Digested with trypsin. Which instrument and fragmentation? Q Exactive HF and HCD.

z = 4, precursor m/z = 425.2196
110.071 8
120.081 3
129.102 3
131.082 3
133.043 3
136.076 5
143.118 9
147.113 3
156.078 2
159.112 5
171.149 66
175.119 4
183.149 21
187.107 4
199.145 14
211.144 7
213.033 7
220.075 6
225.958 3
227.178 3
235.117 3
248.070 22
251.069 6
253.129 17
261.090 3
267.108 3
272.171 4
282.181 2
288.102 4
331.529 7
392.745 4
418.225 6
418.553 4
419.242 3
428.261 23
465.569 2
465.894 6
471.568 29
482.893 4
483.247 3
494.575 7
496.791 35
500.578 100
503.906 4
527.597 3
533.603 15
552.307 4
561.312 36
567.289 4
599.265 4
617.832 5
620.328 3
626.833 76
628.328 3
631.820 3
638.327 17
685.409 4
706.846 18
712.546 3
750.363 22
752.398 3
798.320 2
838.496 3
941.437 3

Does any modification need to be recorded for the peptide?
Yes. Modification(s): carbamidomethylation on C4.

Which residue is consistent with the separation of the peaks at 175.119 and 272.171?
Observed difference: 97.052. Matching residue: proline (P). Residue mass: 97.053.

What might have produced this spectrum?
VVSC[Carbamidomethyl]MEHAVSAVRPR (prob. 99%)

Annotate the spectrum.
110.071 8 imm H
120.081 3 unassigned
129.102 3 unassigned
131.082 3 unassigned
133.043 3 imm C(cam)
136.076 5 unassigned
143.118 9 unassigned
147.113 3 unassigned
156.078 2 unassigned
159.112 5 int VS-CO
171.149 66 a2
175.119 4 y1
183.149 21 unassigned
187.107 4 int VS
199.145 14 b2
211.144 7 unassigned
213.033 7 unassigned
220.075 6 int SC[Carbamidomethyl]-CO
225.958 3 unassigned
227.178 3 unassigned
235.117 3 unassigned
248.070 22 int SC[Carbamidomethyl]
251.069 6 unassigned
253.129 17 unassigned
261.090 3 int ME
267.108 3 int EH
272.171 4 y2
282.181 2 unassigned
288.102 4 unassigned
331.529 7 y9+++
392.745 4 y7++
418.225 6 y11+++
418.553 4 unassigned
419.242 3 unassigned
428.261 23 y8++
465.569 2 unassigned
465.894 6 unassigned
471.568 29 y12+++
482.893 4 unassigned
483.247 3 unassigned
494.575 7 unassigned
496.791 35 y9++
500.578 100 y13+++
503.906 4 unassigned
527.597 3 unassigned
533.603 15 y14+++
552.307 4 y10-H2O++
561.312 36 y10++
567.289 4 unassigned
599.265 4 unassigned
617.832 5 y11-H2O++
620.328 3 unassigned
626.833 76 y11++
628.328 3 unassigned
631.820 3 unassigned
638.327 17 unassigned
685.409 4 y6
706.846 18 y12++
712.546 3 unassigned
750.363 22 y13++
752.398 3 unassigned
798.320 2 unassigned
838.496 3 y8-NH3
941.437 3 unassigned